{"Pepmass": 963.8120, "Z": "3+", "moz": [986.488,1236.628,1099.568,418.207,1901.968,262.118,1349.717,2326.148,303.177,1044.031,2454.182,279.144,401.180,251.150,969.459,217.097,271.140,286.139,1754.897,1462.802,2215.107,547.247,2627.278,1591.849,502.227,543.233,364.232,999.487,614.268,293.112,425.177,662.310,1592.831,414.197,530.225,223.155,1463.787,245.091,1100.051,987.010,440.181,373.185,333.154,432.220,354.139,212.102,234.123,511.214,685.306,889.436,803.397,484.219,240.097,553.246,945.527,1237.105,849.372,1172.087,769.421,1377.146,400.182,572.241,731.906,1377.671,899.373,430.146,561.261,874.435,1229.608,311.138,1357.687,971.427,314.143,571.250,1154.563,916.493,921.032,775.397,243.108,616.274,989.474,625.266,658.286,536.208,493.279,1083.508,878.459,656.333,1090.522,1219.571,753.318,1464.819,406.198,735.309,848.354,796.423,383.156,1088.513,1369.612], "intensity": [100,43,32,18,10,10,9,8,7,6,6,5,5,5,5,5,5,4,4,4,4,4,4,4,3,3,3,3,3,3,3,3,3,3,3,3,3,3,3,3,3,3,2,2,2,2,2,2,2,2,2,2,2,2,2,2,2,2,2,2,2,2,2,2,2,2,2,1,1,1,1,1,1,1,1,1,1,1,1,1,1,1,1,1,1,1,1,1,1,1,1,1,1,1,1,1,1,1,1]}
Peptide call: FNK[Formyl]EQQNAFYEILHLPNLTEEQR, probability 90%
PTMs: formylation on K3
Chemical formula: C129H193N35O41
Theoretical neutral mass: 2888.4093 Da
Mass error: +1.7 ppm
Matched intensity: 78%
Protein's organism: Staphylococcus aureus
Fragment annotation: internal PN = 212.102, internal LH-CO = 223.155, a_2 = 234.123, internal QN = 243.108, b_2-NH3 = 245.091, internal LH = 251.150, b_2 = 262.118, internal NK[Formyl] = 271.140, internal K[Formyl]E = 286.139, internal YE = 293.112, y_2 = 303.177, internal FY = 311.138, internal QNA = 314.143, internal NAF = 333.154, internal ILH = 364.232, internal NK[Formyl]E = 400.182, b_3-NH3 = 401.180, internal YEI = 406.198, internal K[Formyl]EQ = 414.197, b_3 = 418.207, y_3 = 432.220, internal FYE = 440.181, internal EILH = 493.279, b_4-NH3 = 530.225, b_4 = 547.247, y_4 = 561.261, b_5-NH3 = 658.286, y_5 = 662.310, y_12^2 = 731.906, y_6 = 775.397, y_13^2 = 796.423, y_7 = 889.436, y_8-NH3 = 969.459, b_8-NH3 = 971.427, y_8 = 986.488, y_16^2 = 987.010, y_17^2 = 1044.031, y_9 = 1099.568, y_19^2 = 1172.087, b_20^2 = 1229.608, y_10 = 1236.628, y_11 = 1349.717, y_12 = 1462.802, y_13 = 1591.849, y_14 = 1754.897, y_15 = 1901.968, y_18 = 2215.107, y_19-NH3 = 2326.148, y_20-H2O = 2454.182

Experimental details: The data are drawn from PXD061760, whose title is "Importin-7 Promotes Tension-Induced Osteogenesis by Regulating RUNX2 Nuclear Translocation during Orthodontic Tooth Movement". organism=Rattus norvegicus. Experimental condition: material: bone marrow mesenchymal stem cells (lysate); pull-down: anti-IPO7 antibody; extract: immunoprecipitate. Digestion was done with trypsin. Mass spectrometer: Q Exactive. These are deconvoluted peaks, so an ion of higher charge, the precursor included, can appear at its 1+ m/z.